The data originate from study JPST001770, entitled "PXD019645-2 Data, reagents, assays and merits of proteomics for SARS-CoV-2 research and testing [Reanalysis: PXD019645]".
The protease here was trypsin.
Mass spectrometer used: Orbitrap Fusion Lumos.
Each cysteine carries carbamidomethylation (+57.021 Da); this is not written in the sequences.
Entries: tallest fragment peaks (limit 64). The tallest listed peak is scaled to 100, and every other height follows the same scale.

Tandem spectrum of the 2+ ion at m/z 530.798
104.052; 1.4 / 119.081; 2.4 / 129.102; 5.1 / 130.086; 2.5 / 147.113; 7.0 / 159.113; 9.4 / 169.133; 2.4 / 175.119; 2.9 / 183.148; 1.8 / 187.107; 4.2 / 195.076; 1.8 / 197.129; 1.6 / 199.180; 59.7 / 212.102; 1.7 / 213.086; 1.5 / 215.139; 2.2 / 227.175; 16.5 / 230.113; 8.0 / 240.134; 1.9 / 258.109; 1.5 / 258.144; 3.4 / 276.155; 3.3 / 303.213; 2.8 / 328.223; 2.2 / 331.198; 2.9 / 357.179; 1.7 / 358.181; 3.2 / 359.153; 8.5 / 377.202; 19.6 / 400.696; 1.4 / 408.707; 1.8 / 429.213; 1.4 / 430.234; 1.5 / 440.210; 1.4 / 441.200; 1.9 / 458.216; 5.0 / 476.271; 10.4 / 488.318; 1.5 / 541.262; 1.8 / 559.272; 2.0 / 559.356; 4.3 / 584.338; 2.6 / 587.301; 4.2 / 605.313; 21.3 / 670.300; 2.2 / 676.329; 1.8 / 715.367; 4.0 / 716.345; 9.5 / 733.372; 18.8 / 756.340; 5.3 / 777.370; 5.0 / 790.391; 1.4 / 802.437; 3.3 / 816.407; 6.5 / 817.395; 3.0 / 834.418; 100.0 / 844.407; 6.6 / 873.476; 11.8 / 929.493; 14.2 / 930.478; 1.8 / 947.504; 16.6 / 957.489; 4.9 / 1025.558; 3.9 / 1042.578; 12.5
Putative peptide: LLTQEVTEK
Assignment confidence: very strong, 99%
Modified residues: none
Formula: C46H81N11O17
Matched intensity: 75%
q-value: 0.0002
Order not fixed by the main ion series: none
Annotated peaks:
m/z 147.113: y1 +K
m/z 276.155: y2 +E
m/z 377.202: y3 +T
m/z 476.271: y4 +V
m/z 605.313: y5 +E
m/z 733.372: y6 +Q
m/z 834.418: y7 +T
m/z 947.504: y8 +L
m/z 227.175: b2 +LL
m/z 328.223: b3 +T
m/z 129.102: y1-H2O
m/z 130.086: y1-NH3
m/z 258.144: y2-H2O
m/z 587.301: y5-H2O
m/z 715.367: y6-H2O
m/z 716.345: y6-NH3
m/z 358.181: y6-H2O^2
m/z 816.407: y7-H2O
m/z 817.395: y7-NH3
m/z 408.707: y7-H2O^2
m/z 929.493: y8-H2O
m/z 930.478: y8-NH3
m/z 199.180: a2
m/z 197.129: internal LT-H2O
m/z 212.102: internal TQ-H2O
m/z 215.139: internal LT
m/z 230.113: internal TQ
m/z 258.109: internal QE
m/z 357.179: internal QEV
m/z 359.153: internal TQE